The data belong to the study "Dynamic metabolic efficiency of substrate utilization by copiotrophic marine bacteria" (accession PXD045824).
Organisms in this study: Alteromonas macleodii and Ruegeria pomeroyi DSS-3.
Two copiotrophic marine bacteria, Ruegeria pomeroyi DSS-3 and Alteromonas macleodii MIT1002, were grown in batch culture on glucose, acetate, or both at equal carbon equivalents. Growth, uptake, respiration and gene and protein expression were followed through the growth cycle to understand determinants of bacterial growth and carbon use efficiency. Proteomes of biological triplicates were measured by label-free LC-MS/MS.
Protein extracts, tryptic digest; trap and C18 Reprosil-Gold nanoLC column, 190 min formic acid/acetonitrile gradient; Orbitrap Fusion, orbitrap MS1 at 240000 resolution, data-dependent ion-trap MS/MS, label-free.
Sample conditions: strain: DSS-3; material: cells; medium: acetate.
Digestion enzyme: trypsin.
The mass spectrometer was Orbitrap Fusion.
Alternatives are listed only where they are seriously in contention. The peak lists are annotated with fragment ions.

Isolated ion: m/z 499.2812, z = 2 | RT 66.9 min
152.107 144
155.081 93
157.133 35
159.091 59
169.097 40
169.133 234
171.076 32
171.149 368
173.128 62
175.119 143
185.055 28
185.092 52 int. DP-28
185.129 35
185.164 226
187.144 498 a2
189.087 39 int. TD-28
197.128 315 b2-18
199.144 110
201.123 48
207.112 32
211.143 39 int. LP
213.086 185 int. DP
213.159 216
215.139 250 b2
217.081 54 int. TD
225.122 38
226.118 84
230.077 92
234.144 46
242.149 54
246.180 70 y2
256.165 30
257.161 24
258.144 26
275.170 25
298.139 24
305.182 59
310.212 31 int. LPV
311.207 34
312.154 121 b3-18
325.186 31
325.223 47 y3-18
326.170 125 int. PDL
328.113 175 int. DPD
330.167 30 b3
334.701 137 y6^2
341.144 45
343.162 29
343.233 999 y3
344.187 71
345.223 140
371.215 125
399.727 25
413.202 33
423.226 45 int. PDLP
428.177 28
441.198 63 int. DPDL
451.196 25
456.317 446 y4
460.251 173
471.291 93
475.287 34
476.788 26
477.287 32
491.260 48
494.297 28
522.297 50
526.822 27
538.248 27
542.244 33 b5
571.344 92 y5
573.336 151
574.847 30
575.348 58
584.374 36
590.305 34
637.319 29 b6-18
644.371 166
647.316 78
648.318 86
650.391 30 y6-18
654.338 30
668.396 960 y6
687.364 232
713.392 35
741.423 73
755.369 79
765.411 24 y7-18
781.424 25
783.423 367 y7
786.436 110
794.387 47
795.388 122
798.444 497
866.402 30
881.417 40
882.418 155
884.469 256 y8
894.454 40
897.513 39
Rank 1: LTDPDLPVK
ID confidence: very high, 99%
Alternative assignments: n/a
Modified residues: none | Calculated monoisotopic mass: 996.5492 Da | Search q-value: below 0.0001 | From protein: Electron transfer flavoprotein-ubiquinone oxidoreductase (SPO0316, Q5LXA0) | Location: 472-480 | Observed mass: 996.548 Da | Stretches of unproven order: V8-K9